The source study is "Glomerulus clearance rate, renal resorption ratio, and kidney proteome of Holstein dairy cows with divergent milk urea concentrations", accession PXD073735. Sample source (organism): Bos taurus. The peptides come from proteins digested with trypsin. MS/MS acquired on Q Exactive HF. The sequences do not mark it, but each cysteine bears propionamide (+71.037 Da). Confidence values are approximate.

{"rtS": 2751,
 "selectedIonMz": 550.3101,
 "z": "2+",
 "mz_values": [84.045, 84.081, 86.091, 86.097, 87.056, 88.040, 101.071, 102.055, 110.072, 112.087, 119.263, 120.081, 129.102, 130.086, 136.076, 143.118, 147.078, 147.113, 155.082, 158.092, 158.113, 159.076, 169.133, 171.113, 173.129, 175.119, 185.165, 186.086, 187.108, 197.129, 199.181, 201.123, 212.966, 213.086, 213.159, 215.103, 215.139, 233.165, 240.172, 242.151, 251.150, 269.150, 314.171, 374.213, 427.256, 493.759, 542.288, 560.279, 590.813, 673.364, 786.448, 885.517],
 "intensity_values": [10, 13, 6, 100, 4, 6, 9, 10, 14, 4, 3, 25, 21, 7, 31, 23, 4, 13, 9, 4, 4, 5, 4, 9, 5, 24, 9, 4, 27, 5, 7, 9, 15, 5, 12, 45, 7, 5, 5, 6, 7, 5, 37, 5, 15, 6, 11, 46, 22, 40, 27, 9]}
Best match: DVVLIGEQAR
Match probability: 0.99
Alternatives: n/a
Mods: none
Precursor error: +2.1 ppm
Backbone bonds with an ion: 6 of 9
Observed mass: 1098.606 Da
Residues whose order the peaks leave open: D1-V2, G6-E7, Q8-A9
Interpreted peaks: 175.12 [y1], 374.21 [y3], 560.28 [y5], 673.36 [y6], 786.45 [y7], 885.52 [y8], 215.10 [b2], 314.17 [b3], 427.26 [b4], 158.09 [y1-NH3], 88.04 [a1], 187.11 [a2], 143.12 [int. IG-CO], 171.11 [int. IG], 185.17 [int. VL-CO], 213.16 [int. VL], 84.05 [E-H2O immonium], 86.10 [L/I immonium], 101.07 [Q immonium], 102.06 [E immonium], 112.09 [R-NH3 immonium]